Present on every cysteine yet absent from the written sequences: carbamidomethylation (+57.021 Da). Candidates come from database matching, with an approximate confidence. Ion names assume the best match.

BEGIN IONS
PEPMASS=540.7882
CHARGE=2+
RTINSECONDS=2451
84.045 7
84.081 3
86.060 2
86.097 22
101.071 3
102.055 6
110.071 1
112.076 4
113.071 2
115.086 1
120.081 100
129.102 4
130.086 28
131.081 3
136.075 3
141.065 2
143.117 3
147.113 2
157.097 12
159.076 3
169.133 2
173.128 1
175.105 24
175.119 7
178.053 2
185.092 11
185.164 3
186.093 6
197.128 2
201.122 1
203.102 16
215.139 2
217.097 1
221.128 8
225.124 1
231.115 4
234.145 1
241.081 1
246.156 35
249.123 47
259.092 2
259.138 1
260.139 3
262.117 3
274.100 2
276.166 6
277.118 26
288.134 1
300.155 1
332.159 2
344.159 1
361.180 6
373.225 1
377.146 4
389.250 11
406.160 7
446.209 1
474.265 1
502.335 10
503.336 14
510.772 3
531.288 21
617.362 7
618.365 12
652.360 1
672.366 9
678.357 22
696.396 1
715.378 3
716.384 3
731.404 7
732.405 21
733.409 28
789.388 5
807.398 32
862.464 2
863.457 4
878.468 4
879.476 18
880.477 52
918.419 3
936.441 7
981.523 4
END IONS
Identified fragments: [(175.119, "y1 +R"), (276.166, "y2 +T"), (389.250, "y3 +L"), (502.335, "y4 +I"), (617.362, "y5 +D"), (731.404, "y6 +N"), (878.468, "y7 +F"), (203.102, "b2 +TT"), (259.138, "y2-NH3"), (185.092, "b2-H2O"), (332.159, "b3-H2O"), (175.105, "a2"), (377.146, "FND internal"), (86.097, "imm L/I"), (120.081, "imm F")]
Hits: {"TTFNDILTR": "99%"}
PTMs: none; Formula: C47H77N13O16; Calculated monoisotopic mass: 1079.5611 Da; Explained intensity: 31%; Residues whose order the peaks leave open: none

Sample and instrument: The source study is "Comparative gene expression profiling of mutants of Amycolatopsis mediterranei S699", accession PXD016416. Source species: Amycolatopsis mediterranei S699. Proteome profiling compares wild type Amycolatopsis mediterranei S699 with the mutant DCO#34, which produces 24-desmethylrifamycin B, at 42 h and 96 h of growth to study how rifamycin and its analog are made. A strain that does not produce the analog serves as negative control. Sample conditions: material: cells. The peptides result from digestion with trypsin. MS used: Q Exactive.